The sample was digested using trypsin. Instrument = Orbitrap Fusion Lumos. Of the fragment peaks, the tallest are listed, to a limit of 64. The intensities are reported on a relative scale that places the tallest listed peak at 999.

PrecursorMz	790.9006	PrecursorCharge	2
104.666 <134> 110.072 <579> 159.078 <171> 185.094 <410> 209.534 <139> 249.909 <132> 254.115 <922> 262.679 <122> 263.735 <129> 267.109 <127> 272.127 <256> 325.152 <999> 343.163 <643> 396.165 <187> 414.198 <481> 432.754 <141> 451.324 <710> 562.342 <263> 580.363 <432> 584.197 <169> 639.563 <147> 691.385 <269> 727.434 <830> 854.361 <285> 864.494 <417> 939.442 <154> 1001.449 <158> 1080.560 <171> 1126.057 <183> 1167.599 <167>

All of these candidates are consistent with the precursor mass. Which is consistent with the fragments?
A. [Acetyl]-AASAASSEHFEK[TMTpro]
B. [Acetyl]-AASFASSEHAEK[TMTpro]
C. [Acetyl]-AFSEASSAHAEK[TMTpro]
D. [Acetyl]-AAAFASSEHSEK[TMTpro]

A = [Acetyl]-AASAASSEHFEK[TMTpro].

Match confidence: 0.99
Annotation:
325.152 → b4-H2O
254.115 → b3-H2O
727.434 → y3
451.324 → y1
343.163 → b4
110.072 → imm. H
414.198 → b5
580.363 → y2
864.494 → y4
185.094 → b2
854.361 → b9
562.342 → y2-H2O
272.127 → b3
159.078 → internal-AS
1080.560 → y6
1167.599 → y7
1001.449 → b10
267.109 → internal-EH